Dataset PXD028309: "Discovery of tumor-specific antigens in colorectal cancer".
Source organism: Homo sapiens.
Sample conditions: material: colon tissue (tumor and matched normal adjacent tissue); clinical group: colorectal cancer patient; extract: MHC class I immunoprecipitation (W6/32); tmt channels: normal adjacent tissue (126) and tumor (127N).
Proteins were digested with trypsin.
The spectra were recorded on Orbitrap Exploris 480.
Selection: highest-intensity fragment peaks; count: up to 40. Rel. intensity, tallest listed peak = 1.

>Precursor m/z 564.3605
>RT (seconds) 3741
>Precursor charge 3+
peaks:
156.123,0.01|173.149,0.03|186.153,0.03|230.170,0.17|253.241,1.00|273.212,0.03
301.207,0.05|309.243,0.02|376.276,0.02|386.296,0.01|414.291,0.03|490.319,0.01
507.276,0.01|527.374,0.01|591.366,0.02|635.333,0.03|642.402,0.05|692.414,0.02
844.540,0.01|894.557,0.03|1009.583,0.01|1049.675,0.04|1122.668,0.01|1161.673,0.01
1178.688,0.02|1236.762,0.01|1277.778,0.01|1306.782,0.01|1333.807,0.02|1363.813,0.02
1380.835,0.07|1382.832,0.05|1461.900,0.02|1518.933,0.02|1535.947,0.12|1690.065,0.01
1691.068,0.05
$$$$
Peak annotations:
m/z 376.276: y1
m/z 490.319: y2
m/z 591.366: y3
m/z 692.414: y4
m/z 1049.675: y5
m/z 1277.778: y7
m/z 301.207: b1
m/z 414.291: b2
m/z 527.374: b3
m/z 642.402: b4
m/z 273.212: a1
m/z 386.296: a2
m/z 1691.068: precursor
m/z 230.170: tag ion
Shortlist:
1) (tmt)-AILDK(tmt)TTNK(tmt) [0.90]
Modifications: a TMT 6/10/11-plex tag on the N-terminus, a TMT 6/10/11-plex tag on K5 and a TMT 6/10/11-plex tag on K9
Elemental formula: C67[13C]12H138N15[15N]3O21
Monoisotopic mass: 1690.0598 Da
Mass error: -0.1 ppm
Explained intensity: 25%
Bond coverage: 8 of 8
Precursor neutral mass: 1690.060 Da
Residues the ladder does not order: none